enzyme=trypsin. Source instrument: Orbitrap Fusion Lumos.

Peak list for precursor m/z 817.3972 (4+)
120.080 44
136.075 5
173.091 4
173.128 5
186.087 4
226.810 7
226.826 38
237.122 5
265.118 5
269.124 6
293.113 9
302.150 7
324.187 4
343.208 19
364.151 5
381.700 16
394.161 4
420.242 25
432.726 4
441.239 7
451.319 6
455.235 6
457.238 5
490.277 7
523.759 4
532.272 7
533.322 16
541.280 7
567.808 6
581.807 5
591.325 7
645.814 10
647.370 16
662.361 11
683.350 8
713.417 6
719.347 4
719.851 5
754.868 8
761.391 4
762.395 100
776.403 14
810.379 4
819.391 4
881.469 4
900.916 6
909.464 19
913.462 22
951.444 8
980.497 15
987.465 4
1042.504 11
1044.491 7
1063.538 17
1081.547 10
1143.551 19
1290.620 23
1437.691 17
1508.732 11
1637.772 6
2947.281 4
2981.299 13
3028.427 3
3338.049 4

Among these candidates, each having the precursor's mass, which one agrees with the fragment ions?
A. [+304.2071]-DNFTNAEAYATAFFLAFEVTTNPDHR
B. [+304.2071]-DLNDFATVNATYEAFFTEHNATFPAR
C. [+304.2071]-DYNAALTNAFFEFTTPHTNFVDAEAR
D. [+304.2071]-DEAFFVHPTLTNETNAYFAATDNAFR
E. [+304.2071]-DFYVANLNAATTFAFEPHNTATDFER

Choice B, [+304.2071]-DLNDFATVNATYEAFFTEHNATFPAR. b and y ions with a match: 1 for A, 26 for B, 1 for C, 2 for D and 1 for E.

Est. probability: 0.99
Peak annotations: 343.208 is y3 | 490.277 is y4 | 591.325 is y5 | 662.361 is y6 | 776.403 is y7 | 913.462 is y8 | 457.238 is y8²⁺ | 1042.504 is y9 | 1143.551 is y10 | 1290.620 is y11 | 645.814 is y11²⁺ | 1437.691 is y12 | 719.347 is y12²⁺ | 1508.732 is y13 | 754.868 is y13²⁺ | 1637.772 is y14 | 819.391 is y14²⁺ | 900.916 is y15²⁺ | 951.444 is y16²⁺ | 420.242 is b1 | 533.322 is b2 | 647.370 is b3 | 762.395 is b4 | 909.464 is b5 | 980.497 is b6 | 1081.547 is b7 | 810.379 is y14-H2O²⁺ | 1063.538 is b7-H2O | 881.469 is a5 | 173.091 is internal AT | 186.087 is internal NA | 237.122 is internal TY-CO | 265.118 is internal TY | 293.113 is internal YE | 364.151 is internal YEA | 394.161 is internal TYE | 120.080 is immonium F | 136.075 is immonium Y | 719.851 is y12²⁺ isotope